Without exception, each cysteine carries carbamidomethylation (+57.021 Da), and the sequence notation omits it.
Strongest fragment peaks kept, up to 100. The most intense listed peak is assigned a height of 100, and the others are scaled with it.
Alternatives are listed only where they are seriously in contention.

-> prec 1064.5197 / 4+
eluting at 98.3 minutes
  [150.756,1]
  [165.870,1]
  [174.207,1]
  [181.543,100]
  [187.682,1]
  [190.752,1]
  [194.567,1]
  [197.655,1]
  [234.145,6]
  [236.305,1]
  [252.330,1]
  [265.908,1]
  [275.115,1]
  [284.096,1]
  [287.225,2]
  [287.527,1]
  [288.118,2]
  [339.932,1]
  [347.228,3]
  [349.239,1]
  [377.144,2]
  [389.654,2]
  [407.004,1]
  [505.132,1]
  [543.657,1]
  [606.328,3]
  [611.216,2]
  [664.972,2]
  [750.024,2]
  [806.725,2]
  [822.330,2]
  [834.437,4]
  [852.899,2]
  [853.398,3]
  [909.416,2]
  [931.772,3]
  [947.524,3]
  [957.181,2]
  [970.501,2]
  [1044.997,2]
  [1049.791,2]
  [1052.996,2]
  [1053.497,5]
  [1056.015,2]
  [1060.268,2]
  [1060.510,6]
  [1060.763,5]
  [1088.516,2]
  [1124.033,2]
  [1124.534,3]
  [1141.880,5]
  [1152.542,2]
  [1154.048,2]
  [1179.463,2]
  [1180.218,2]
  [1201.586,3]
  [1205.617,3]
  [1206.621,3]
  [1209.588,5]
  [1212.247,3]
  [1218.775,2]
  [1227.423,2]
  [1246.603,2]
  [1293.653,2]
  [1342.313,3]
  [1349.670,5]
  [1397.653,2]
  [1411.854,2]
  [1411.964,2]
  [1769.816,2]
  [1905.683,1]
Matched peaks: p-NH3++++ M+1 at 1060.510; y2 at 234.145; y13 at 1349.670; p-NH3++++ M+2 at 1060.763; b18++ M+1 at 1053.497; y7 at 834.437; y5 at 606.328; b20++ M+1 at 1124.534; y3 at 347.228; b14++ M+1 at 853.398; y11 M+1 at 1206.621; b25+++ at 931.772; y8 at 947.524; y11 at 1205.617; b21++ at 1152.542; b14++ at 852.899; b19++ at 1088.516; p-NH3++++ at 1060.268; b18++ at 1052.996; b9 at 1179.463; b20++ at 1124.033
Sequences that fit: {"FRPDM[Oxidation]EEEEAKNLVSEAIAAGIFNDLGSGSNIDLCVISK": "90%"}
Theoretical neutral mass: 4254.0461 Da; Precursor mass error: +0.9 ppm; Explained intensity: 27%; Cleavages seen: 14 of 38; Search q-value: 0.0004; Protein: Proteasome subunit beta type-7 (PSMB7, Q99436); Protein positions: 185-223; Precursor neutral mass: 4254.050 Da

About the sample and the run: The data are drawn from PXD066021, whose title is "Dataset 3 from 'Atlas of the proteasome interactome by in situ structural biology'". The biological source of the sample is Homo sapiens. Proteasomes in HCT116 cells with a biotin-tagged RPN11 subunit were crosslinked in situ with SDA and UV light. Crosslinked proteasomes were pulled down and analysed by crosslinking mass spectrometry to map interactions. Crosslinked peptides were enriched by size-exclusion and strong cation exchange fractionation. Sample details: strain: HCT116; material: cells; genotype: RPN11 biotin-TEV tagged knock-in; treatment: in situ SDA UV crosslinking. Enzyme used for proteolysis: trypsin. Spectra from Orbitrap Eclipse.